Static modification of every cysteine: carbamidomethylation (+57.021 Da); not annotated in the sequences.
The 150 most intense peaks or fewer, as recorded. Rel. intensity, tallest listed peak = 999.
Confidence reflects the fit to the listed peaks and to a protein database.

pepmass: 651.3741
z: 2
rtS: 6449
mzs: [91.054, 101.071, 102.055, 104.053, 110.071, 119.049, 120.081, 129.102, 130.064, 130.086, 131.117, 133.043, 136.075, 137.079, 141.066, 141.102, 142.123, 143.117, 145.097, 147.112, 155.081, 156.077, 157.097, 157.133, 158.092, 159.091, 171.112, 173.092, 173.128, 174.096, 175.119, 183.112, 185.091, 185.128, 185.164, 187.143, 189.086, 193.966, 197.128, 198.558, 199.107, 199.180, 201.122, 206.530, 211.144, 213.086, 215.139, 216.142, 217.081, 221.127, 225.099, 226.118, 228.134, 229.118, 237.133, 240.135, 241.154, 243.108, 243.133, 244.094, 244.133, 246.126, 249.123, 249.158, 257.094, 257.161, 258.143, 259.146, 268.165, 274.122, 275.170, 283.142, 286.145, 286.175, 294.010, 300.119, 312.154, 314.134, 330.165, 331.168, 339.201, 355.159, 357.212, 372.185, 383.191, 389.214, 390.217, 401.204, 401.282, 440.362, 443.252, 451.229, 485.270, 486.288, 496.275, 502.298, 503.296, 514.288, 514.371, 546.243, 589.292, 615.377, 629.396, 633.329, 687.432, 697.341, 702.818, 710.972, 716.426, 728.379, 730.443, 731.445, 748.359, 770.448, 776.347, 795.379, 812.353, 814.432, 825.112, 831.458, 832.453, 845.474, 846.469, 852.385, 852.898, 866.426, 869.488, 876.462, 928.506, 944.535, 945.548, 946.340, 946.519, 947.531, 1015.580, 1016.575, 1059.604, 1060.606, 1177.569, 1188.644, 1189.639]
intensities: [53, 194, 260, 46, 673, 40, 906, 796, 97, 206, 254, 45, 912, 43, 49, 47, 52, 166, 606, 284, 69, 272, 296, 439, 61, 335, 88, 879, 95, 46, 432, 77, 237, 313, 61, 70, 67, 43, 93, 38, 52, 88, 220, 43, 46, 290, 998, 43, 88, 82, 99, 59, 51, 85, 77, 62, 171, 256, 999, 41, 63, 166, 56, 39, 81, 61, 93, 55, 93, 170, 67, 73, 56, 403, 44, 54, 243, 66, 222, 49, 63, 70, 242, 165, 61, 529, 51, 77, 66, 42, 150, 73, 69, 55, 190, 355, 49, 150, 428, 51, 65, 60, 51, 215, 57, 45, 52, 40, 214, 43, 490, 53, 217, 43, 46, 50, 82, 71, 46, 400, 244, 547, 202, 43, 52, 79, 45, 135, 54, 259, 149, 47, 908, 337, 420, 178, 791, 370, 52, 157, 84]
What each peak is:
  175.12 y1 +R
  401.28 y3 +IL
  514.37 y4 +L
  629.40 y5 +D
  730.44 y6 +T
  845.47 y7 +D
  946.52 y8 +T
  1059.60 y9 +I
  1188.64 y10 +E
  243.13 b2 +IE
  158.09 y1-NH3
  357.21 y6-NH3 2+
  928.51 y8-H2O
  215.14 a2
  312.15 int(ITD-H2O)
  330.17 int(ITD)
  443.25 int(TDLI)
  102.06 imm. E
  216.14 a2 M+1
  331.17 int(ITD) M+1
  731.45 y6 M+1
  947.53 y8 M+1
  1060.61 y9 M+1
  1189.64 y10 M+1
Ranking:
#1 IEITDTDLILR, 0.90
Modified residues: none
Bonds covered: 9 of 10
From protein: FRS2 (MEDL_24767, A0A8S3RWE6)
Species: Mytilus edulis
Precursor neutral mass: 1300.734 Da
Likely co-fragmented peptide: TAIAIDTIINQK/2 at m/z 650.88, with y1 147.11, b2 173.09, y2 275.17, b3 286.18, y3 389.21, y4 502.30, y5 615.38, y6 716.43, y7 831.46, y8 944.54, y9 1015.58

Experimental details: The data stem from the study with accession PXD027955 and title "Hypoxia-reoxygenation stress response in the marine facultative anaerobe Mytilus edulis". Organism: Mytilus edulis. The sample: material: digestive gland mitochondria; extract: phosphoprotein enrichment; treatment: normoxic control. Digestion of the proteins employed trypsin. The instrument in this experiment was Q Exactive.